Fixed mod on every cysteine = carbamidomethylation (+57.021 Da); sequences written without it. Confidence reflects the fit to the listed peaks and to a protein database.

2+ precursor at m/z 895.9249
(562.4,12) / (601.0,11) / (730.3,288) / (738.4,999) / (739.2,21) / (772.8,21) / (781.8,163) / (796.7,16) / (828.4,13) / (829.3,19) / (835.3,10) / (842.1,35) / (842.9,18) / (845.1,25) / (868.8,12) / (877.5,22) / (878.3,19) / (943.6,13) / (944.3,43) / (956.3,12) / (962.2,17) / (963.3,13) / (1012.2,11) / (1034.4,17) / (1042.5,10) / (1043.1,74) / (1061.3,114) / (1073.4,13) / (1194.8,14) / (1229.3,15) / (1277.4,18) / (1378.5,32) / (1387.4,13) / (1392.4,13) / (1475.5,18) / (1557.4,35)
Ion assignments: 738.4 y14²⁺ | 772.8 y15-H2O²⁺ | 781.8 y15²⁺ | 1229.3 b11 | 1378.5 y13 | 1387.4 b13 | 1557.4 b15
Leading candidate: DLSPPSCAQCLSAAVSK
Match confidence: 0.99
Mass error: +0.8 ppm
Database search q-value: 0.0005
Measured neutral mass: 1789.835 Da
Order not shown by the fragments: D1-L2, P5-L11, S12-A13, A14-V15, S16-K17

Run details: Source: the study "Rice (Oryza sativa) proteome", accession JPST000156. Material from Oryza sativa was analysed. Sample details: material: undifferentiated cultured cells; extract: tryptic digest; fraction: SCX fraction 2. Digestion enzyme: trypsin. Acquisition instrument: LTQ Orbitrap. MS2 resolution: low (0.5 m/z tolerance).